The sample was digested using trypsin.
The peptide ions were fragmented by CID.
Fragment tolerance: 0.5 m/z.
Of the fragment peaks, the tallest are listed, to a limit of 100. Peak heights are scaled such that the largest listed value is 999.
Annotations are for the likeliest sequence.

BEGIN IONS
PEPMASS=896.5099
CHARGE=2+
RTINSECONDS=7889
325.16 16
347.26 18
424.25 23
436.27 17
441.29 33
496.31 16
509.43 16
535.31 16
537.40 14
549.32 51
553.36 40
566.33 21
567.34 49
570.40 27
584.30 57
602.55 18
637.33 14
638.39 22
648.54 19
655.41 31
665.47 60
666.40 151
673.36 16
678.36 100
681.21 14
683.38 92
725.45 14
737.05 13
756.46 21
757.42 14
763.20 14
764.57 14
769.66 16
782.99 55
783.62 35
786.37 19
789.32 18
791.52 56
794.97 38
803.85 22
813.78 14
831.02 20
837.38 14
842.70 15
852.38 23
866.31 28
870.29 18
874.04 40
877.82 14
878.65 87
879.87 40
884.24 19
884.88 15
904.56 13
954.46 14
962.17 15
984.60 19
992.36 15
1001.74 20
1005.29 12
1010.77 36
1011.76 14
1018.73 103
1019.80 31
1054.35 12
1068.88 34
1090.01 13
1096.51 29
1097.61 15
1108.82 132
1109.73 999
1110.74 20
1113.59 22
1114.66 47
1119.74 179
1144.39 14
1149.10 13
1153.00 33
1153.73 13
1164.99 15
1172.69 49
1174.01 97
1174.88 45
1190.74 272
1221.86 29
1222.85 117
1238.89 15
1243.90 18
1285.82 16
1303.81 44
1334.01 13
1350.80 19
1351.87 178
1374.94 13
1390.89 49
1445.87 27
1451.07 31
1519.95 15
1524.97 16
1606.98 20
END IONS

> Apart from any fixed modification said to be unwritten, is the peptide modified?
Yes. Present: a heavy SILAC label on K17.

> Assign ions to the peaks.
b5-NH3: 424.25
b5: 441.29
b6-NH3: 553.36
b6: 570.40
a7: 655.41
b7-H2O: 665.47
b7-NH3: 666.40
b7: 683.38
y14^2: 782.99
y10: 1109.73
y10 iso1: 1110.74
y11: 1222.85
y12: 1351.87
y13: 1451.07

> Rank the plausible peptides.
AVGNVEIPQDAFLAVLK[+8.0142]
ID confidence: 99%

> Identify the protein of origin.
Elongation factor 4 (lepA, A6QHC7), residues 587 to 603.

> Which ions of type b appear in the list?
b5, b6 and b7.

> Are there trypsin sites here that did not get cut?
Missed sites: 0.